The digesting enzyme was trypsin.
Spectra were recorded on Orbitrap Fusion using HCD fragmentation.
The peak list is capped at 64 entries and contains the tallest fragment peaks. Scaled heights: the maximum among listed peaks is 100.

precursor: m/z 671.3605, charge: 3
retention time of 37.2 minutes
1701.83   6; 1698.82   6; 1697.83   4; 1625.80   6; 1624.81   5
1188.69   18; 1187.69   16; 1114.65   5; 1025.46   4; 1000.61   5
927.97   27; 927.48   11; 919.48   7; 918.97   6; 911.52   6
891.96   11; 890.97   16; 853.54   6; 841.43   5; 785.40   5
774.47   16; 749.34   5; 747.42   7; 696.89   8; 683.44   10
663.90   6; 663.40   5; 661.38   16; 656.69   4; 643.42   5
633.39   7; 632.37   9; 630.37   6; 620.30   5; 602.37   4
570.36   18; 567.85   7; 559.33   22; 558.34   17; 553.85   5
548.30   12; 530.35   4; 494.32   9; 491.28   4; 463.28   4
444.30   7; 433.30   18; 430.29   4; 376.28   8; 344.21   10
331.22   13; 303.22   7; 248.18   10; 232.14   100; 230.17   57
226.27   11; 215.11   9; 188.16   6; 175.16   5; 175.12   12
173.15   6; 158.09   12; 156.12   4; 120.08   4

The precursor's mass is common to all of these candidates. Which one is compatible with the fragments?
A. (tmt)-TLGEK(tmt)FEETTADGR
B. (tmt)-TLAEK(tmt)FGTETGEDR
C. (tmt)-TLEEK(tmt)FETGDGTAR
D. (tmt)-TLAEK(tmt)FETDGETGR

The answer is (tmt)-TLGEK(tmt)FEETTADGR, option A. b and y ions matched to peaks: 16 for A, 5 for B, 6 for C and 8 for D.

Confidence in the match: confident, 99%
Peak identities: 120.08 [Imm-F] | 158.09 [y1-NH3] | 175.12 [y1] | 215.11 [y2-NH3] | 230.17 [intact tag] | 232.14 [y2] | 303.22 [a1] | 331.22 [b1] | 444.30 [b2] | 494.32 [b5++] | 559.33 [b6-NH3++] | 567.85 [b6++] | 602.37 [a4] | 620.30 [y6] | 630.37 [b4] | 632.37 [b7++] | 696.89 [b8++] | 747.42 [b9++] | 749.34 [y7] | 841.43 [y13++] | 890.97 [b12++] | 919.48 [b13++] | 1025.46 [y9]